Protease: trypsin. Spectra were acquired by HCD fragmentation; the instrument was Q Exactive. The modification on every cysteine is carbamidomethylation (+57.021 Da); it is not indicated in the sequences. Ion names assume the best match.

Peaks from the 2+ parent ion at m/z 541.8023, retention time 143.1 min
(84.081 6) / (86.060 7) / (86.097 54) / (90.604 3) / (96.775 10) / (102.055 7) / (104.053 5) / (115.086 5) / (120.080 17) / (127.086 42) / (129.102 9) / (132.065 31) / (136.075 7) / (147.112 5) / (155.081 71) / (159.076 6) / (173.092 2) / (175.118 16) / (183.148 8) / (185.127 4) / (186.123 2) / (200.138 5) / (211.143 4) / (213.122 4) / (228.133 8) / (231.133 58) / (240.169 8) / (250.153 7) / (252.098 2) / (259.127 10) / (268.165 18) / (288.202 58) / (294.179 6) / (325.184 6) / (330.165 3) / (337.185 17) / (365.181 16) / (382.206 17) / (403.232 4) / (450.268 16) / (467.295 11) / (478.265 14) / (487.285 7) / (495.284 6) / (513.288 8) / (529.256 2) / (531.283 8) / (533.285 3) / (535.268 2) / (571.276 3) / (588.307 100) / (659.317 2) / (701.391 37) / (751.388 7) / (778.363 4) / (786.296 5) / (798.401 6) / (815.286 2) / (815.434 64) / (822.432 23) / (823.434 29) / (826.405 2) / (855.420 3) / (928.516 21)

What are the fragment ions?
588.307 y5; 155.081 b2; 815.434 y7; 288.202 y2; 86.097 imm. L/I; 127.086 a2; 701.391 y6; 928.516 y8; 268.165 b3; 382.206 b4; 365.181 b4-NH3; 175.118 y1; 478.265 b5-NH3; 240.169 a3; 228.133 internal LN; 513.288 y9^2+; 183.148 internal PL-CO; 531.283 y4; 250.153 b3-H2O; 798.401 y7-NH3; 325.184 internal PLN; 200.138 internal LN-CO; 211.143 internal PL; 778.363 b8-NH3; 403.232 y3; 571.276 y5-NH3; 533.285 prec-NH3^2+

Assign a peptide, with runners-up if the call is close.
GPLNIGQDLR, probability 0.99

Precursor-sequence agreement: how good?
The calculated m/z equals 541.8013; accordingly, the error equals +1.9 ppm.

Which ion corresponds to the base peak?
The peak at m/z 588.307 is y5: the last 5 residues (GQDLR), charge 1+.